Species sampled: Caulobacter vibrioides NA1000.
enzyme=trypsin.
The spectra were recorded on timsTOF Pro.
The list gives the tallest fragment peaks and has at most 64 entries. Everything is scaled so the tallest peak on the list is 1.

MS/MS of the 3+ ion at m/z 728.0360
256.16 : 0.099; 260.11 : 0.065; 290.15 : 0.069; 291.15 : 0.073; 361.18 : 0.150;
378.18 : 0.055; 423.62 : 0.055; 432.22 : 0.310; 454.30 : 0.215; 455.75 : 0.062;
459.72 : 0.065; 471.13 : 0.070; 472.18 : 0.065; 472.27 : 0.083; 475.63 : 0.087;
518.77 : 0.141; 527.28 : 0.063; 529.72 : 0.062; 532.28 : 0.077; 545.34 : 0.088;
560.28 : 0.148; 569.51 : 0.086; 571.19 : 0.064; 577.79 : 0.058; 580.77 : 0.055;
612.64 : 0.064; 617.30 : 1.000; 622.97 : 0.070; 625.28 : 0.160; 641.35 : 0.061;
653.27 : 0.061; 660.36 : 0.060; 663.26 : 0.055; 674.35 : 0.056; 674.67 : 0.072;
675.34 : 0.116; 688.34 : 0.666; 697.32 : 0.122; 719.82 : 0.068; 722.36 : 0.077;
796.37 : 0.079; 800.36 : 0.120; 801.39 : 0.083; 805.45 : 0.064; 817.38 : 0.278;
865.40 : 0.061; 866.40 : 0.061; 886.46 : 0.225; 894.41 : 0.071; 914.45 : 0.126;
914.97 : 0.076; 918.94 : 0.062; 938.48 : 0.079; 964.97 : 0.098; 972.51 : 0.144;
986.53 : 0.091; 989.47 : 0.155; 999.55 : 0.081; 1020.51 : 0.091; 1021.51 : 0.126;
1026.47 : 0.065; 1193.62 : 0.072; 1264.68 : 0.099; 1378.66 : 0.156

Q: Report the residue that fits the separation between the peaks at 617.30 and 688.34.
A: Observed difference: 71.04. Matching residue: alanine (A). Residue mass: 71.04.

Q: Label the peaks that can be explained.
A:
260.11 → int. MQ
290.15 → y2+
361.18 → y3+
432.22 → y4+
454.30 → b5+
459.72 → y9++
560.28 → y5+
617.30 → y6+
674.35 → b13-H2O++
688.34 → y7+
722.36 → p-NH3+++
800.36 → y8-NH3+
817.38 → y8+
914.45 → y17++
938.48 → b19-NH3++
989.47 → y10+
1020.51 → y19++
1193.62 → b11+
1264.68 → b12+

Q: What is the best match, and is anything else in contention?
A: {"AALVVMQHETLATEAGQAADR": "99%"}

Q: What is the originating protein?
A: GntR-family transcriptional regulator (CCNA_01487, A0A0H3C875), residues 145 to 165.

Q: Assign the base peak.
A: m/z 617.30: y6+, the last 6 residues (GQAADR), charge 1+.

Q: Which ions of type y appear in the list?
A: y2, y3, y4, y5, y6, y7, y8, y9, y10, y17 and y19.

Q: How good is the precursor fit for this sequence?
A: Using the theoretical m/z of 728.0355, one obtains an error of +0.6 ppm.